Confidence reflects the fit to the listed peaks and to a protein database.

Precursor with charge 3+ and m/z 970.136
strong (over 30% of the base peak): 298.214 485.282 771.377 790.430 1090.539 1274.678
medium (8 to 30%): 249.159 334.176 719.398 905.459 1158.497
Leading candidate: VVVFDGTGYAGYYNQAINADAPHPAAAR
Confidence: fairly high
Monoisotopic mass: 2907.3940 Da
Intensity explained: 72%
Bond coverage: 7 of 27
Residues the ladder does not order: F4-Q15, A16-I17, N18-A19, P22-H23, P24-R28
Annotation: b3 = 298.21 | y5 = 485.28 | y7 = 719.40 | y8 = 790.43 | y9 = 905.46 | y11 = 1090.54 | y13 = 1274.68

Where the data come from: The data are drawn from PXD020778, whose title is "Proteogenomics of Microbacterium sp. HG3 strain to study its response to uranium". Species: Microbacterium sp. The sample: strain: HG3. Digestion protease: trypsin. Mass spectrometer used: Q Exactive HF.